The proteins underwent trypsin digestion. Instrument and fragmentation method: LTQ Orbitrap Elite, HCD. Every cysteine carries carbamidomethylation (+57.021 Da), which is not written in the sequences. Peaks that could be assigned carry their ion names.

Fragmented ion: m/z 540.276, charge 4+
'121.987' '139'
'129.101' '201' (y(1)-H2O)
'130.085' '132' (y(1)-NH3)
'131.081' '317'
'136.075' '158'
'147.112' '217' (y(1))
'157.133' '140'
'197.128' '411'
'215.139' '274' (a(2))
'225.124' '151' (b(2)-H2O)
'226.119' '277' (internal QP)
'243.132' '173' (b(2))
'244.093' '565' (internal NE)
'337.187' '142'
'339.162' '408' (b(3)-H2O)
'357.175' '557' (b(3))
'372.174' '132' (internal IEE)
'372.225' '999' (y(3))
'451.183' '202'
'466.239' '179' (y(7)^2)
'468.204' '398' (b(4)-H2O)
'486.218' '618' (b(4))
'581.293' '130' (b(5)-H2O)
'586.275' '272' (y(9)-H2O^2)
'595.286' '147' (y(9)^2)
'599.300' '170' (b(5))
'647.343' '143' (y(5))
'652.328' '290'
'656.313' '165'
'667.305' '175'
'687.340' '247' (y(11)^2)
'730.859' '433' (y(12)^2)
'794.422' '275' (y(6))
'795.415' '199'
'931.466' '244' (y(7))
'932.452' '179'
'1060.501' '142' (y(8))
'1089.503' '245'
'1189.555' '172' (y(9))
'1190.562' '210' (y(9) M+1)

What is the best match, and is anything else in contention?
ELNELVSAIEEHFFQPQK
Match probability: 0.99

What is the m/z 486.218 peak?
The peak at m/z 486.218 is b(4): the first 4 residues (ELNE), charge 1+.

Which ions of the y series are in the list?
y1, y3, y5, y6, y7, y8, y9, y11 and y12.

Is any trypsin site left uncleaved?
No missed cleavages.